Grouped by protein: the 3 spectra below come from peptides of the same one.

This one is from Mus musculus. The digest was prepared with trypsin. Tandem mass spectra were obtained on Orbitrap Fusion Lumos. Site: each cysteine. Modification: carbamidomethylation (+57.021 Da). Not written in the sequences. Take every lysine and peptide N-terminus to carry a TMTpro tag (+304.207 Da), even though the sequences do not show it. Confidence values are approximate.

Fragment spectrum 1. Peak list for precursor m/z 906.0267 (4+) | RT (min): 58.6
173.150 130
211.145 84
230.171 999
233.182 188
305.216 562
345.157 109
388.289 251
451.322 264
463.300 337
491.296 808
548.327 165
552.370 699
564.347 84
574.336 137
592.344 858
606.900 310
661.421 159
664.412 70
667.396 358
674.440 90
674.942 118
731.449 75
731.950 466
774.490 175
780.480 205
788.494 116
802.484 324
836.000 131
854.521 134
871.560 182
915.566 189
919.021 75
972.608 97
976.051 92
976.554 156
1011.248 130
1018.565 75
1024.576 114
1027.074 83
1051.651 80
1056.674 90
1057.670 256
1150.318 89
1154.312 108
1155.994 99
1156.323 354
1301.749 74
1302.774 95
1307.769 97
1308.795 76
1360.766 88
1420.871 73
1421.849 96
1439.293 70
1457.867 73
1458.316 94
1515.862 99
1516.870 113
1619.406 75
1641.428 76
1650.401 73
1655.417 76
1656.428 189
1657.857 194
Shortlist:
  WTPIIKDIMEDTIEDKLDTK, 99%
Identified fragments: 211.145 internal PI | 305.216 cleaved tag | 451.322 y1 | 463.300 a1 | 491.296 b1 | 552.370 y2 | 564.347 a2 | 574.336 b2-H2O | 592.344 b2 | 606.900 y5++ | 661.421 internal IKD | 664.412 y6++ | 667.396 y3 | 674.440 b6++ | 674.942 b6++ isotope | 731.950 b7++ | 774.490 a4 | 780.480 y4 | 788.494 b8++ | 802.484 b4 | 836.000 y9++ | 871.560 internal PIIKD | 915.566 b5 | 976.051 b11++ | 976.554 b11++ isotope

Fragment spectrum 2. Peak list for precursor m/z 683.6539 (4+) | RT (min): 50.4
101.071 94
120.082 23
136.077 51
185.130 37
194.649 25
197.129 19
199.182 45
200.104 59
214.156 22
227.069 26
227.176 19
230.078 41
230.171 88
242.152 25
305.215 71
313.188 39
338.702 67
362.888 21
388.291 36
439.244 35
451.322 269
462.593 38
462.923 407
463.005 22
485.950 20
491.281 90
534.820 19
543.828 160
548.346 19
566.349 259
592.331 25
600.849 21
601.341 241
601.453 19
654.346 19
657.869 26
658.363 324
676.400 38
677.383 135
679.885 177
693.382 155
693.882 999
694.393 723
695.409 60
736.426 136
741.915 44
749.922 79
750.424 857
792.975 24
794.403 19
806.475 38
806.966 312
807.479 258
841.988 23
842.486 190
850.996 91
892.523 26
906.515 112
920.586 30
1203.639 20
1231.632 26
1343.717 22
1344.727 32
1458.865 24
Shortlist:
  GEYKDNALLAQLIQDK, 99%
Identified fragments: 101.071 Q immonium | 136.077 Y immonium | 185.130 internal AL | 199.182 internal LL-CO | 200.104 internal AQ | 214.156 internal QL-CO | 227.176 internal LL | 230.078 internal DN | 242.152 internal QL | 305.215 cleaved tag | 313.188 internal LAQ | 338.702 y3-H2O++ | 451.322 y1 | 491.281 b2 | 534.820 b4-H2O++ | 543.828 b4++ | 566.349 y2 | 592.331 b5-H2O++ | 601.341 b5++ | 654.346 b3 | 658.363 b6++ | 676.400 y3-H2O | 677.383 y3-NH3 | 693.882 b7++ | 741.915 b8-NH3++ | 750.424 b8++ | 806.966 b9++ | 842.486 b10++ | 906.515 b11++ | 920.586 y5

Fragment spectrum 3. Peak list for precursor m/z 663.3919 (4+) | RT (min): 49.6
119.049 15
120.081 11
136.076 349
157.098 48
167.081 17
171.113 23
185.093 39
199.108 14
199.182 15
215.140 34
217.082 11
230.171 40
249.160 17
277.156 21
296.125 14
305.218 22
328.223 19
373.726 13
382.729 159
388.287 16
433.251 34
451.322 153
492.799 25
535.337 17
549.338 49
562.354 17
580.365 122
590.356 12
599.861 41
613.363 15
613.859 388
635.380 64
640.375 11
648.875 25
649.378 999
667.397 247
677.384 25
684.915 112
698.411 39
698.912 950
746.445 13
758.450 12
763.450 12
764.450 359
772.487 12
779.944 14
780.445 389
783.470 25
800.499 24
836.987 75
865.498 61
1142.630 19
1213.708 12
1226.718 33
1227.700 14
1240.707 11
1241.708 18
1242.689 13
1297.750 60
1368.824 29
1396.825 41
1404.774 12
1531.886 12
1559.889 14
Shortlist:
  REPLPSLEAVYLITPSEK, 99%
Identified fragments: 136.076 Y immonium | 157.098 internal PS-CO | 167.081 internal PS-H2O | 171.113 internal AV | 185.093 internal PS | 199.108 internal TP | 215.140 internal IT | 217.082 internal SE | 249.160 internal YL-CO | 277.156 internal YL | 305.218 cleaved tag | 328.223 internal LIT | 373.726 y4-H2O++ | 382.729 y4++ | 433.251 y5++ | 451.322 y1 | 492.799 b6++ | 549.338 b7++ | 562.354 y2-H2O | 580.365 y2 | 590.356 b2 | 613.859 b8++ | 640.375 b9-H2O++ | 649.378 b9++ | 667.397 y3 | 698.912 b10++ | 746.445 y4-H2O | 764.450 y4 | 780.445 b11++ | 783.470 b4-NH3 | 800.499 b4 | 836.987 b12++ | 865.498 y5 | 1226.718 b8 | 1297.750 b9 | 1368.824 a10 | 1396.825 b10 | 1531.886 a11 | 1559.889 b11

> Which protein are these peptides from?
Syntaxin-binding protein 1 (Stxbp1, O08599).

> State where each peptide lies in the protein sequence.
REPLPSLEAVYLITPSEK (65-82), GEYKDNALLAQLIQDK (193-208), WTPIIKDIMEDTIEDKLDTK (478-497).

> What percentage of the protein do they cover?
Coverage by residue: 54 of 594 (9%).